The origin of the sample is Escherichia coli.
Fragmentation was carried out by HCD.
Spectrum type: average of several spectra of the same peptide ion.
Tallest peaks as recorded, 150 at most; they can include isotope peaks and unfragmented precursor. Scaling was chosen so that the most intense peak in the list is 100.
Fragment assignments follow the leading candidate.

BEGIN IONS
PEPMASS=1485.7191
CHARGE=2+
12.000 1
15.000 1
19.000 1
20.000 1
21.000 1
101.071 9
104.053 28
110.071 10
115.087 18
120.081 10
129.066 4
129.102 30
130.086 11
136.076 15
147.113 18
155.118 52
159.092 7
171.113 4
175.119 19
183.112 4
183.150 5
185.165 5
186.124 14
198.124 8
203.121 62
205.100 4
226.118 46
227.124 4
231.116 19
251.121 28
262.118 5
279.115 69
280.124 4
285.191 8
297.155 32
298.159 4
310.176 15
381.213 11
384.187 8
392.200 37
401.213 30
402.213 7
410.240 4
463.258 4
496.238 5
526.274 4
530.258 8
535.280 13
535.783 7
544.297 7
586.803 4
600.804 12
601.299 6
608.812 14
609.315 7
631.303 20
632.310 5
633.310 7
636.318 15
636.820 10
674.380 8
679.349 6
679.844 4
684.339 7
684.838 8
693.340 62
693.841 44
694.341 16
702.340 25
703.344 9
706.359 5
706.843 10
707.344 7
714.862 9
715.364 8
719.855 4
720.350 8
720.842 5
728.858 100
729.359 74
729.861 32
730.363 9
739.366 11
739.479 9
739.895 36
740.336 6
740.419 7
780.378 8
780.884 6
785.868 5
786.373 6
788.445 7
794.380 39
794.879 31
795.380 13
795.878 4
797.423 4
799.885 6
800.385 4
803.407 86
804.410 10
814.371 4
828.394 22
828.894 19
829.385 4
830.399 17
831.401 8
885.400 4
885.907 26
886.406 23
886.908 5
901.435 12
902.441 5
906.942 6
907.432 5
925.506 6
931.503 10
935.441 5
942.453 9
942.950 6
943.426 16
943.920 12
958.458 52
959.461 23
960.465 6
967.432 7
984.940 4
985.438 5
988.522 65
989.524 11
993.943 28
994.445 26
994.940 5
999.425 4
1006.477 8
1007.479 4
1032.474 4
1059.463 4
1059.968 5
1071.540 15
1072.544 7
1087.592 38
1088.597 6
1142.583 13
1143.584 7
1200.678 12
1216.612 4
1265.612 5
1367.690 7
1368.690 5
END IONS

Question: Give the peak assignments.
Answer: y1 175.119, y3 401.213, y4 530.258, y5 631.303, y6 702.340, y7 830.399, y8 901.435, y9 958.458, y10 1071.540, y11 1142.583, y13 1367.690, b7 788.445, b8 925.506, b14++ 728.858, y3-NH3 384.187, b14-H2O++ 719.855, b14-NH3++ 720.350, internal PQA 297.155, internal PQAL 410.240, immonium Q 101.071, immonium M 104.053, immonium H 110.071, immonium F 120.081, internal PQA isotope 298.159, y3 isotope 402.213, y5 isotope 632.310, y6 isotope 703.344, b14-NH3++ isotope 720.842, b14++ isotope 729.359, b14++ 2nd isotope 729.861, b14++ 3rd isotope 730.363, y7 isotope 831.401, y8 isotope 902.441, y9 isotope 959.461, y9 2nd isotope 960.465, y10 isotope 1072.544, y11 isotope 1143.584, y13 isotope 1368.690

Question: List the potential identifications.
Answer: RLLGSFNHGSMANAM(ox)PQALGAQATEPER
P(correct): 98%